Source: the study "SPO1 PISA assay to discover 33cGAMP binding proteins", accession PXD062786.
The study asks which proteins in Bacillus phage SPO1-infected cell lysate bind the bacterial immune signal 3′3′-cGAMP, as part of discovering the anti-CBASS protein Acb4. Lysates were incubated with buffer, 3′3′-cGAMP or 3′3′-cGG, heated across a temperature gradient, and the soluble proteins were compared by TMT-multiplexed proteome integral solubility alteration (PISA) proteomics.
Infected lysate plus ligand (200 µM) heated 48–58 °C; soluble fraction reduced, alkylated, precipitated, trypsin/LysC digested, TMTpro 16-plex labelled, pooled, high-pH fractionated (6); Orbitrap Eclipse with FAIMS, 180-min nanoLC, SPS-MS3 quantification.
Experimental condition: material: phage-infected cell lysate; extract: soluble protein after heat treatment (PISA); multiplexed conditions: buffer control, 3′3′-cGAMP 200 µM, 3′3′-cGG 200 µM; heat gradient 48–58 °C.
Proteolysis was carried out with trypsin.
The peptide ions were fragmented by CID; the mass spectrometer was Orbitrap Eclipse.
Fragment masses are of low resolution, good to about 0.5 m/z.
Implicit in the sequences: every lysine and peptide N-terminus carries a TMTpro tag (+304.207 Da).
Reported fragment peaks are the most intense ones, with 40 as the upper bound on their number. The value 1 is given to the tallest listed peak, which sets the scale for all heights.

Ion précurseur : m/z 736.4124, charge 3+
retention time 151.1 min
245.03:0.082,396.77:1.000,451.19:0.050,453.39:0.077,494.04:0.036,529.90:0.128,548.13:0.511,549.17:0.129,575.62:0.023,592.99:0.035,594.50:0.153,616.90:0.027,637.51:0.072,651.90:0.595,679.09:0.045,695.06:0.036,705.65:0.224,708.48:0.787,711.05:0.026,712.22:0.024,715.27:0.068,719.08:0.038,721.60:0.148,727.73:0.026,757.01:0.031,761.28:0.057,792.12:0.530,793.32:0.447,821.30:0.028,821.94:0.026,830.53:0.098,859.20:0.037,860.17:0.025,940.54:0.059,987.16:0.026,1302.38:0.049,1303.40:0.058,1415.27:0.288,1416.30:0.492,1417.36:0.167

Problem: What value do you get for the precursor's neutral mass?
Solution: 2206.215 Da; that is (m/z − 1.00728) times 3.

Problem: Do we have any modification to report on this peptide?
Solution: Yes, the following: oxidation on M12.

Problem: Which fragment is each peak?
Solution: y4++ (396.77) | b10++ (708.48) | b9++ (651.90) | y4 (792.12) | y2 (548.13) | b8++ (594.50) | y2 13C (549.17) | b7++ (529.90) | b12++ (830.53) | y5++ (453.39) | y1 (451.19) | b9 (1302.38) | b5 (859.20) | y3 (695.06) | b11++ (757.01) | b12-H2O++ (821.30) | b6 (987.16) | b5 13C (860.17) | y7++ (575.62)

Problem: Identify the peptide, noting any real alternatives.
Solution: LQALEQAEDLPM(ox)PK [0.99]